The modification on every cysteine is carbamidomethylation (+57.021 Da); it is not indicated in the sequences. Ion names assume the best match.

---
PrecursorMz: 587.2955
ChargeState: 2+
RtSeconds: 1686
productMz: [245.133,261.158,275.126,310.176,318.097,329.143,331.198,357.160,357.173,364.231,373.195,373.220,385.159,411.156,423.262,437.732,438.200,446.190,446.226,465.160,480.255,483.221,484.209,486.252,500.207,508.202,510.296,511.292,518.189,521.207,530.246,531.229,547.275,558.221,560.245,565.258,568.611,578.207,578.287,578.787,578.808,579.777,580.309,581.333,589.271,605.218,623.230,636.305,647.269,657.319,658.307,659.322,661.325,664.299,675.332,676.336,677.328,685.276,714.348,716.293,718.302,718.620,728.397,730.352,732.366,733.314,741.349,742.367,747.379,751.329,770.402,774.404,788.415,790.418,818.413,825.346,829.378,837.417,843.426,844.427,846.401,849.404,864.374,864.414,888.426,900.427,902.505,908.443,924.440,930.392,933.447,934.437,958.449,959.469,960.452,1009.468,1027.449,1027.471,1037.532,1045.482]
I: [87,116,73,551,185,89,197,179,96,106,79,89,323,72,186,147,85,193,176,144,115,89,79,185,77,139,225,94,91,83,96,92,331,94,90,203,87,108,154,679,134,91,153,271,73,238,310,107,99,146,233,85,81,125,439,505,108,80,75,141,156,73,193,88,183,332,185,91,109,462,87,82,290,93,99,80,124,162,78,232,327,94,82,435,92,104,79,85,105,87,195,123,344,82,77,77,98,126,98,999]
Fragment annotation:
310.18 y2
423.26 y3
510.30 y4
581.33 y5
728.40 y6
843.43 y7
958.45 y8
1045.48 y9
446.19 b4
664.30 b6
751.33 b7
864.41 b8
1027.47 b9
647.27 b6-NH3
733.31 b7-H2O
846.40 b8-H2O
1009.47 b9-H2O
636.31 a6
578.29 parent-H2O++
578.79 parent-NH3++
318.10 int SDD
465.16 int SDDF
Putative IDs: {"KSDDFASIYK": 0.99}
PTMs: none; Elemental formula: C53H80N12O18; Calculated monoisotopic mass: 1172.5714 Da; Precursor error: +4.3 ppm; Backbone bonds with an ion: 9 of 9; Residues whose order the peaks leave open: none

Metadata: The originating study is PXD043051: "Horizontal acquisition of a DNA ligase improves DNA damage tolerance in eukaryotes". The sample was sourced from Adineta vaga. Sample conditions: material: whole animal soluble protein extract. The proteins underwent trypsin digestion. Data were collected on timsTOF Pro.